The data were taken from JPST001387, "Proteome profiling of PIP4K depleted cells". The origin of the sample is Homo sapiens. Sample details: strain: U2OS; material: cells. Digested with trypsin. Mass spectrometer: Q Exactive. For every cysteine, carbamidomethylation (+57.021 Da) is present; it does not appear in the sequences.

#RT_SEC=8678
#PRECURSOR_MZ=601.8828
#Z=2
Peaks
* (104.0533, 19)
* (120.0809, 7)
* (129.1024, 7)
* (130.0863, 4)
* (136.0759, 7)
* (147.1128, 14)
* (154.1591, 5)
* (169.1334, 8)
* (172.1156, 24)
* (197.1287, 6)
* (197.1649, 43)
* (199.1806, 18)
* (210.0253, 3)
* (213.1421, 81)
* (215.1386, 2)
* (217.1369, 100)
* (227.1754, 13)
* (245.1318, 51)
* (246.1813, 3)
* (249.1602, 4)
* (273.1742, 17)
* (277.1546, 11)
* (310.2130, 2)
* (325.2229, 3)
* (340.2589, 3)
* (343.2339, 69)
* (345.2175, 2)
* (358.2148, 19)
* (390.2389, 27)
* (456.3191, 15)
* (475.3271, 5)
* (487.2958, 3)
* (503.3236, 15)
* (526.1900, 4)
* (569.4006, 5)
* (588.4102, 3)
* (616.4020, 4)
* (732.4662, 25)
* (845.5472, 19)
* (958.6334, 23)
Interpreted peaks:
imm. M 104.05
y1-18 129.10
y1-17 130.09
imm. Y 136.08
y1 147.11
int(PV-28) 169.13
int(PV) 197.13
int(IL-28) 199.18
a2 217.14
int(IL) 227.18
b2 245.13
y2 246.18
int(IY-28) 249.16
int(IY) 277.15
int(LPV) 310.21
y3-18 325.22
int(ILI) 340.26
y3 343.23
b3 358.21
int(LIY) 390.24
y4 456.32
int(ILIY) 503.32
y5 569.40
y6 732.47
y7 845.55
y8 958.63
Rank 1: MILIYLLPVK
Est. probability: 99%
Error: +0.2 ppm; Explained intensity: 71%; Cleavages seen: 8 of 9; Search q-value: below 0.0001; Taxon: Homo sapiens